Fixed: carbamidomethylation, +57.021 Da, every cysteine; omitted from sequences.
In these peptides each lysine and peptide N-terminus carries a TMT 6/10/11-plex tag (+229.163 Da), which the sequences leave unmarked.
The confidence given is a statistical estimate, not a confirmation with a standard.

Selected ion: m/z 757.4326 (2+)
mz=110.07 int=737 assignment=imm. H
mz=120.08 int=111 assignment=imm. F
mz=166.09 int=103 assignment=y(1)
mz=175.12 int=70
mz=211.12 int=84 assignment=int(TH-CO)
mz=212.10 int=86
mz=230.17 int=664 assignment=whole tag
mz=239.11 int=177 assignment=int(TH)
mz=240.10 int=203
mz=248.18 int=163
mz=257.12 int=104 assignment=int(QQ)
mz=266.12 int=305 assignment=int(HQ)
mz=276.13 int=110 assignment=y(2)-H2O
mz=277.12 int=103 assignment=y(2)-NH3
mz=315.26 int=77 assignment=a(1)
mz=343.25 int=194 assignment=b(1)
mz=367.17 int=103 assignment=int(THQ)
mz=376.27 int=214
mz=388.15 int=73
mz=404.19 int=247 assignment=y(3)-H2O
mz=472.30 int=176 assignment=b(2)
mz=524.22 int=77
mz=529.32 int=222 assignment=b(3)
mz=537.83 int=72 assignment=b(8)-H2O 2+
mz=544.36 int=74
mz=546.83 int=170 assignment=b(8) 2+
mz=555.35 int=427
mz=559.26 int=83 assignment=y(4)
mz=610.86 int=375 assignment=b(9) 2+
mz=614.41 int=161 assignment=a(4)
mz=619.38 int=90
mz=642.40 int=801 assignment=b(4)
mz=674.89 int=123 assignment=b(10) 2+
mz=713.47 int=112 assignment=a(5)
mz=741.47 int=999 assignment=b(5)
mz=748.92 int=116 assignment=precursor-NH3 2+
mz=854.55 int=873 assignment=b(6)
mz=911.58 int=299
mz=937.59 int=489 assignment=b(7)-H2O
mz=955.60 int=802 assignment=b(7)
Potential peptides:
- LEGLVLTHQQF (0.99)
Elemental formula: C67[13C]4H113N16[15N]O19; Monoisotopic mass: 1512.8503 Da; Precursor error: +0.2 ppm; Intensity explained: 83%; Backbone bonds with an ion: 10 of 10; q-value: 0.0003; Neutral mass: 1512.851 Da; Peptide ends: one end was not made by the enzyme

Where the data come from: Species in the dataset: Homo sapiens and Mus musculus. Experimental condition: method: TMT isobaric labelling, high pH reversed-phase fractionation, nanoLC-MS/MS DDA; fraction: fraction 3. The protein sample was treated with trypsin for digestion. The technique used to fragment the peptides was HCD.